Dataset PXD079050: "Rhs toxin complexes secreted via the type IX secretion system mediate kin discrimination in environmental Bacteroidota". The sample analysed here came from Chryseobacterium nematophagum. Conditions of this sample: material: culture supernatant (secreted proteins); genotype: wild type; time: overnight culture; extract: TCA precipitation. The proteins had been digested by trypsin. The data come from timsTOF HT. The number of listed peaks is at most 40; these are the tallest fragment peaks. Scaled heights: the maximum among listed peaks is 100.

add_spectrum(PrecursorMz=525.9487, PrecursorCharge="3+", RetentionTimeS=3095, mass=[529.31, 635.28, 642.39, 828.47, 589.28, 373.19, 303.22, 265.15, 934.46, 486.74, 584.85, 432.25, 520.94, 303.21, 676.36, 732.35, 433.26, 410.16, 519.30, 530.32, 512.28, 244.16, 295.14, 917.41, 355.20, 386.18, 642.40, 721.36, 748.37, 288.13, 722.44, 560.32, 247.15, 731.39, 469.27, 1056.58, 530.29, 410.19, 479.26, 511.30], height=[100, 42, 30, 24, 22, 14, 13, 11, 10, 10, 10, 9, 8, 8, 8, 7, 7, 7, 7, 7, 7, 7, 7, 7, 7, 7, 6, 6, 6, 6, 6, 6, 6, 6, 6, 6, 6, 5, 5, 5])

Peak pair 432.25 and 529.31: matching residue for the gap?
Subtraction gives 97.06, which matches the residue mass of proline (P) (97.05).

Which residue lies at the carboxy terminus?
That is arginine (R).

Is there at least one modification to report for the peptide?
No, none to report.

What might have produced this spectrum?
PQFFDIWLPEKR
Posterior probability: 0.99

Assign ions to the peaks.
internal-FF 295.14, y(2) 303.21, internal-PEK 355.20, b(3) 373.19, y(3) 432.25, y(4)-H2O 511.30, y(4)-NH3 512.28, y(4) 529.31, b(5) 635.28, y(5) 642.39, y(11)-NH3^2+ 731.39, b(6) 748.37, y(6) 828.47, b(7)-NH3 917.41, b(7) 934.46, y(8) 1056.58

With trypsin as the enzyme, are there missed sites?
It contains 1, located after K11.

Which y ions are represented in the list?
y2, y3, y4, y5, y6 and y8.

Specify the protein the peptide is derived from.
Alpha/beta hydrolase (D1632_03905, A0A3M7LG72), residues 66 to 77 (other genes whose proteins hold it: 1).